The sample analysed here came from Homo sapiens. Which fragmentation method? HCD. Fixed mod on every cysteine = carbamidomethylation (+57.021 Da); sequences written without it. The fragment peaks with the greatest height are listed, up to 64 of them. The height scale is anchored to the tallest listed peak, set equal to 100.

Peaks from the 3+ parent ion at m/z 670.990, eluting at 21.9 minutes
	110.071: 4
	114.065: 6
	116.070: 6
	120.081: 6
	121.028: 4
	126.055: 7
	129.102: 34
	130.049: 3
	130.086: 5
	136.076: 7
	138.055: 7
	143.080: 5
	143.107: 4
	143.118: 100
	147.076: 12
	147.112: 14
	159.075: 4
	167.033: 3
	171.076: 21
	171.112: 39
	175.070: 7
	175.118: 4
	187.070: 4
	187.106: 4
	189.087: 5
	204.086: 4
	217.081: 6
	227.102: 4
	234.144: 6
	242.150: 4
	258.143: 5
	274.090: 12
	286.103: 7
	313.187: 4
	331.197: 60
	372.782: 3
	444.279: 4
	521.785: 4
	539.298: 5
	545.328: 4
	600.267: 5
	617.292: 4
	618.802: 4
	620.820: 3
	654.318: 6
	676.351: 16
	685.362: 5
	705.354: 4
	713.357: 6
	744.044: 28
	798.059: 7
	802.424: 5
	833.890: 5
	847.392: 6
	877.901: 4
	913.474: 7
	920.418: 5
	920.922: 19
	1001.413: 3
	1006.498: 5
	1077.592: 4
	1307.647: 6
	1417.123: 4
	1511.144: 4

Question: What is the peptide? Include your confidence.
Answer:
1. AVSSEETN(deam)DFKQETLPSK 99%

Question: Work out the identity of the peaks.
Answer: {"143.12": "a2", "331.20": "y3", "171.11": "b2", "129.10": "y1-H2O", "920.92": "y16 2+", "147.11": "y1", "147.08": "int SS-CO", "175.07": "int SS", "234.14": "y2", "1307.65": "y11", "654.32": "y11 2+", "120.08": "imm(F)", "217.08": "int SE", "539.30": "y9 2+", "258.14": "b3", "189.09": "int SE-CO", "833.89": "y14 2+", "130.09": "y1-NH3", "802.42": "y7", "444.28": "y4", "1077.59": "y9", "545.33": "y5", "313.19": "y3-H2O", "187.11": "int VS"}

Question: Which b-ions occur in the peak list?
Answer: b2 and b3.